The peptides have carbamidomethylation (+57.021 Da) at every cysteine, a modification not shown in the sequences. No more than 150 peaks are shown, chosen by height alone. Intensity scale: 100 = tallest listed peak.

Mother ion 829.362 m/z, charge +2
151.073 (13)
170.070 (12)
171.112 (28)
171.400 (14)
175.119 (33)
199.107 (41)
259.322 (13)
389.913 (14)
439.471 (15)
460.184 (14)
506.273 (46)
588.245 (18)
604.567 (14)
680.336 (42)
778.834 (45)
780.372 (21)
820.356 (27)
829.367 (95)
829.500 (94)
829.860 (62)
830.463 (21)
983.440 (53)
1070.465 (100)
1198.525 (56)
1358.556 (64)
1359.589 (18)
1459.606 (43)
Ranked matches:
- TPTCQSSTDSSPYAR 99%
Theoretical neutral mass: 1656.7050 Da | Source protein: Kinesin-like protein KIF20A (Kif20a, P97329) | Organism: Mus musculus | Neutral mass: 1656.709 Da | Residues whose order the peaks leave open: S7-D9, P12-A14
Ions assigned: 175.119 = y1; 506.273 = y4; 680.336 = y6; 983.440 = y9; 1070.465 = y10; 1198.525 = y11; 1358.556 = y12; 1459.606 = y13; 778.834 = y14 2+; 199.107 = b2; 460.184 = b4; 588.245 = b5; 171.112 = a2; 820.356 = p-H2O 2+; 829.367 = p 2+; 829.860 = p 2+ iso1

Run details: Sample organism: Mus musculus. Sample details: strain: E14TG2a embryonic stem cells; material: nuclear extract; genotype: control (no tagged E2F6); treatment: anti-HA immunoprecipitation. Measurements were performed with Q Exactive Plus as the instrument.